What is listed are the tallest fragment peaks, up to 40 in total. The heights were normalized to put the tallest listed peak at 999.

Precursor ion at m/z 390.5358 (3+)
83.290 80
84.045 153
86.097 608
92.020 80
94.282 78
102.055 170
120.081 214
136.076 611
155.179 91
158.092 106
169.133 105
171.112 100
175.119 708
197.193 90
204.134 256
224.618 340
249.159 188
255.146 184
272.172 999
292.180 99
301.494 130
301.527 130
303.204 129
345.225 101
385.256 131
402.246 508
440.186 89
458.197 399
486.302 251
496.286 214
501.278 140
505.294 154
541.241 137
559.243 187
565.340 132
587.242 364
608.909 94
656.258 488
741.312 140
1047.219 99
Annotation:
175.119  y1
272.172  y2
385.256  y3
486.302  y4
292.180  y5++
458.197  b4
587.242  b5
158.092  y1-NH3
255.146  y2-NH3
565.340  y5-H2O
440.186  b4-H2O
102.055  a1
559.243  a5
84.045  E-H2O immonium
86.097  L/I immonium
Shortlist:
1. ERGDEPTIPR | near certain
Mods: none; Elemental formula: C48H80N16O18; Calculated mass: 1168.5836 Da; Error: +1.6 ppm; Share of listed intensity explained: 49%; Bond coverage: 6 of 9; Neutral mass: 1168.586 Da; Residues the ladder does not order: E1-D4

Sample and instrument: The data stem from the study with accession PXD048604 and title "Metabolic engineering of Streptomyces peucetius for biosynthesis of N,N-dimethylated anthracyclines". organism=Streptomyces peucetius subsp. caesius. For digestion, trypsin was used. Measured on Q Exactive HF (HCD).